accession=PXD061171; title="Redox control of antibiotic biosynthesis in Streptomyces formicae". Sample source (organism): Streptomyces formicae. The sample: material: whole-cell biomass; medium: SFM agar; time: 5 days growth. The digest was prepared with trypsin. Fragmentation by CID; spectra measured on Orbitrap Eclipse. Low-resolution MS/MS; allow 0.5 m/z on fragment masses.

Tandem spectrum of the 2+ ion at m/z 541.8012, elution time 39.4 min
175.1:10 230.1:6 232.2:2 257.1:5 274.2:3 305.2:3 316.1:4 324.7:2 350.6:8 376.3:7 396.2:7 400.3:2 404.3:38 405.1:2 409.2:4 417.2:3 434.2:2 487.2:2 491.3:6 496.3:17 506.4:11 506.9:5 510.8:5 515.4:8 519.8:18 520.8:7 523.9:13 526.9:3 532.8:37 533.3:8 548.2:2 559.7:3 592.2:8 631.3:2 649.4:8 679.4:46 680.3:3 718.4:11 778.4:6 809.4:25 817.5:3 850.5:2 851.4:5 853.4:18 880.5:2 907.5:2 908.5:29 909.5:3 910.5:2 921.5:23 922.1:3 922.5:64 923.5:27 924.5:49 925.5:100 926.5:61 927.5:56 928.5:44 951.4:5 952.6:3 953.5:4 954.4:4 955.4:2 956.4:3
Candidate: [TMTpro]-VSGTC[Carbamidomethyl]VR
Probability: 95%
Lower-ranked matches: nothing close
Calculated mass: 1081.5875 Da | Precursor mass error: +0.3 ppm | Explained intensity: 27% | Bonds covered: 5 of 6 | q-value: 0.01 | Protein match: Aspartate-semialdehyde dehydrogenase (asd, A0ABY3WV61) | Residues: 240-246 | Protein's organism: Streptomyces formicae
Peak labels: 175.1 y1 +R, 274.2 y2 +V, 434.2 y3 +C[Carbamidomethyl], 592.2 y5 +GT, 679.4 y6 +S, 404.3 b1 +[TMTpro]-V, 491.3 b2 +S, 649.4 b4 +GT, 809.4 b5 +C[Carbamidomethyl], 908.5 b6 +V, 257.1 y2-NH3, 417.2 y3-NH3, 631.3 b4-H2O, 376.3 a1, 880.5 a6, 532.8 p-H2O++, 405.1 b1 isotope, 680.3 y6 isotope, 909.5 b6 isotope